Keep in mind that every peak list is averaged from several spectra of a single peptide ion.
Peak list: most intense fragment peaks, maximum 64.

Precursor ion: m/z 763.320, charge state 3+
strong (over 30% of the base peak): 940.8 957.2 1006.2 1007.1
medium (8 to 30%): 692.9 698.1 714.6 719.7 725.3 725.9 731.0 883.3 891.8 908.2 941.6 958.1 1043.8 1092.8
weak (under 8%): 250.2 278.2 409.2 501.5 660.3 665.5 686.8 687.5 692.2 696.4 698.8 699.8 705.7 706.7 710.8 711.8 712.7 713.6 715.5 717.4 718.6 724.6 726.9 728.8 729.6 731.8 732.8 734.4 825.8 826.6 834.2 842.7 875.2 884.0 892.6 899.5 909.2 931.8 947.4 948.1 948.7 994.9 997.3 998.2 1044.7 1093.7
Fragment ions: a2 = 250.2, b2 = 278.2, b3 = 409.2, y4 = 501.5, y17-98(3+) = 692.9, y17(3+) = 725.3, y6 = 729.6, parent-98(3+) = 731.0, y13(2+) = 825.8, y14(2+) = 883.3, y15-98(2+) = 891.8, y15(2+) = 940.8, y16-98(2+) = 957.2, y16(2+) = 1006.2
Putative IDs: {"NYMDNLES[Phospho]S[Phospho]TEDDIIIKK": "low", "NYMDNLES[Phospho]ST[Phospho]EDDIIIKK": "very low", "NYMDNLESS[Phospho]T[Phospho]EDDIIIKK": "very low"}

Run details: Origin (species): Plasmodium falciparum. Note that fragmentation was by CID. Fragment masses are of low resolution, good to about 0.5 m/z.